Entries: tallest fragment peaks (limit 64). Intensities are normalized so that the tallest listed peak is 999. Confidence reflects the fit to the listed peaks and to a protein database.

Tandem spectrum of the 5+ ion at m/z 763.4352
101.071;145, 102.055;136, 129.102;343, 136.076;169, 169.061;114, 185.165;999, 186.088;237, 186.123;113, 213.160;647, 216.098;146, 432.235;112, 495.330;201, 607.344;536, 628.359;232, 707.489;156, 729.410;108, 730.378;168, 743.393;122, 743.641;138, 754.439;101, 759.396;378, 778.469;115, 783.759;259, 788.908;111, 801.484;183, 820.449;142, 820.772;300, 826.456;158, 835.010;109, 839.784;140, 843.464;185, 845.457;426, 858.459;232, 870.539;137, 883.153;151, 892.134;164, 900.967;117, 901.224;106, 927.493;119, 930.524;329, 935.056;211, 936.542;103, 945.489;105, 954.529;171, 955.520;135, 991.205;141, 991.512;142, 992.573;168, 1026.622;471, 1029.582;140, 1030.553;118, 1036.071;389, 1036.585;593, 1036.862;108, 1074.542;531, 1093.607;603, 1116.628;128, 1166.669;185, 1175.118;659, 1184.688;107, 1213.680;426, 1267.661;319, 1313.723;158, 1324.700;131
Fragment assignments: y13++ 778.469, y14++ +I 835.010, y15++ +A 870.539, y16++ +E 935.056, y17++ +D 992.573, y18++ +S 1036.071, y19++ +D 1093.607, y19+++ 729.410, y20++ +Y 1175.118, y20+++ 783.759, y21+++ +Q 826.456, y22++ +G 1267.661, y22+++ 845.457, y23+++ +L 883.153, b2+ +IV 213.160, b7+ 707.489, y1-H2O+ 129.102, y2-H2O+ 186.123, a2+ 185.165, immonium Q 101.071, immonium E 102.055, immonium Y 136.076
Best candidate: IVVGKPIPFSQLGQYDSDEAIVSHLRLRTYLLGK
Confidence in the match: 0.90
Calculated monoisotopic mass: 3812.0989 Da
Precursor mass error: +10.7 ppm
Cleavages seen: 13 of 33
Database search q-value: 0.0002
Species: Akkermansia muciniphila
Precursor neutral mass: 3812.140 Da
Probable second peptide in the scan: RFQPVMVSEPSVEDTIAILR (3+), giving b3+ 432.235, b5+ 628.359, b6+ 759.396, y7+ 801.484, y8+ 930.524, b9+ 1074.542, y10+ 1116.628, y11+ 1213.680

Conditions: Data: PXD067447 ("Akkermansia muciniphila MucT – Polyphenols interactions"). Biological source: Akkermansia muciniphila ATCC BAA-835. Sample details: strain: MucT (ATCC BAA-835); material: cells; medium: basal medium; treatment: vehicle control; time: 12 h. The protease here was trypsin. The instrument was Orbitrap Exploris 480, and the fragmentation method was HCD.